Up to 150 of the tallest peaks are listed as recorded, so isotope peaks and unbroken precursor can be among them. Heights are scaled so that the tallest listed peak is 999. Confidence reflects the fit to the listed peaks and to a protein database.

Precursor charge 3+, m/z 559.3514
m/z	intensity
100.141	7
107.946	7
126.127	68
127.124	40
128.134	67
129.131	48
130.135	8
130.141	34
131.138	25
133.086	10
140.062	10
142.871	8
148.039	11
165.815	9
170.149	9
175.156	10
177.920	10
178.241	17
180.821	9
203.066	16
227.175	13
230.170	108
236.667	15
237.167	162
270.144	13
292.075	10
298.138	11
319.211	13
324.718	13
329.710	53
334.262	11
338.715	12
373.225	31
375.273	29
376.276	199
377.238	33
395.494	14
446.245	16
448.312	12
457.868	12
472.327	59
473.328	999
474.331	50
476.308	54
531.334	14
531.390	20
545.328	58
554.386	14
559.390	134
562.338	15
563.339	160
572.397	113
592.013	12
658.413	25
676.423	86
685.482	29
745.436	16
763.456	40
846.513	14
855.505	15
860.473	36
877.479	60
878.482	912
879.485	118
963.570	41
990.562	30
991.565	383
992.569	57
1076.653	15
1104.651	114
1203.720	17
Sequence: [TMT6plex]-FVSISDLLVPK[TMT6plex] 0.99
Elemental formula: C74[13C]8H136N14[15N]2O20
Precursor error: -0.1 ppm
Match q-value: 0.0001
Source protein: Rab GDP dissociation inhibitor (GDI2, A0ABI7Y7N5)
Protein positions: 380-390
Organism: Felis catus
Measured neutral mass: 1675.032 Da
Order not fixed by the main ion series: none
Fragment annotation: 376.28 is y1, 473.33 is y2, 237.17 is y2^2, 572.40 is y3, 685.48 is y4, 377.24 is b1, 476.31 is b2, 563.34 is b3, 676.42 is b4, 763.46 is b5, 878.48 is b6, 991.57 is b7, 1104.65 is b8, 1203.72 is b9, 554.39 is y3-18, 545.33 is b3-18, 658.41 is b4-18, 860.47 is b6-18, 448.31 is a2, 963.57 is a7, 1076.65 is a8, 203.07 is int(SD), 227.18 is int(LL), 230.17 is cleaved tag, 126.13 is reporter ion, 127.12 is reporter ion, 128.13 is reporter ion, 129.13 is reporter ion, 130.14 is reporter ion, 130.14 is reporter ion, 131.14 is reporter ion, 474.33 is y2 M+1, 879.49 is b6 M+1, 992.57 is b7 M+1

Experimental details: Sampled organism(s): Felis catus. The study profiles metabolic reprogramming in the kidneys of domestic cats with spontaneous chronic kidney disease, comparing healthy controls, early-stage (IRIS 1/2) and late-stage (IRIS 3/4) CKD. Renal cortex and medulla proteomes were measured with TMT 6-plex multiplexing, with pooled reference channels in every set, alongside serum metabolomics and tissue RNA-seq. Conditions of this sample: material: kidney medulla. Digestion of the proteins employed trypsin. MS used: Orbitrap Fusion Lumos.